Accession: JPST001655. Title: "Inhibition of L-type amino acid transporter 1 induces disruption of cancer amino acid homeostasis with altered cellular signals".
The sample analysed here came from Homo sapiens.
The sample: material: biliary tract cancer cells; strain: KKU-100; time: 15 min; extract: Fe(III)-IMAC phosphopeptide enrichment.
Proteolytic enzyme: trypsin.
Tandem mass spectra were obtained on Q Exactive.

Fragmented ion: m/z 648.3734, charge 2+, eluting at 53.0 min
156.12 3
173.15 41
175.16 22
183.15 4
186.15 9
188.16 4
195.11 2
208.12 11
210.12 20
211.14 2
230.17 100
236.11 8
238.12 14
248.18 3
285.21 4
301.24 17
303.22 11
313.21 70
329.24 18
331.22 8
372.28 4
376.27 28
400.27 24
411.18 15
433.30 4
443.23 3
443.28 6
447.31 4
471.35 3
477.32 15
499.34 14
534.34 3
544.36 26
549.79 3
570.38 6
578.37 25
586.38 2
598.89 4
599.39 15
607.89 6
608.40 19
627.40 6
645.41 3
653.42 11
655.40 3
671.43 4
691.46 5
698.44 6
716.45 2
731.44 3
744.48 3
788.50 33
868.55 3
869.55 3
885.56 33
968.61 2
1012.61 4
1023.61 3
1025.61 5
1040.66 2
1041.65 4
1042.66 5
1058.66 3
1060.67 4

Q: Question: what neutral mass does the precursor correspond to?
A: It is 1294.732 Da, since (m/z − 1.00728) × 2 gives that value.

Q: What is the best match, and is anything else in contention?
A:
1) (tmt)-T(ph)PPITTK(tmt) 0.99

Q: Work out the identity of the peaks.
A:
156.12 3 none
173.15 41 none
175.16 22 none
183.15 4 none
186.15 9 none
188.16 4 none
195.11 2 none
208.12 11 none
210.12 20 none
211.14 2 none
230.17 100 whole tag
236.11 8 none
238.12 14 none
248.18 3 none
285.21 4 none
301.24 17 none
303.22 11 none
313.21 70 none
329.24 18 none
331.22 8 none
372.28 4 none
376.27 28 y1
400.27 24 none
411.18 15 b1
433.30 4 none
443.23 3 none
443.28 6 y6++
447.31 4 none
471.35 3 none
477.32 15 y2
499.34 14 none
534.34 3 none
544.36 26 none
549.79 3 none
570.38 6 none
578.37 25 y3
586.38 2 none
598.89 4 none
599.39 15 precursor-H3PO4++
607.89 6 none
608.40 19 none
627.40 6 none
645.41 3 none
653.42 11 none
655.40 3 none
671.43 4 none
691.46 5 y4
698.44 6 none
716.45 2 none
731.44 3 none
744.48 3 none
788.50 33 y5
868.55 3 none
869.55 3 none
885.56 33 y6
968.61 2 none
1012.61 4 none
1023.61 3 none
1025.61 5 none
1040.66 2 none
1041.65 4 none
1042.66 5 none
1058.66 3 none
1060.67 4 none

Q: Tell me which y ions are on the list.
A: y1, y2, y3, y4, y5 and y6.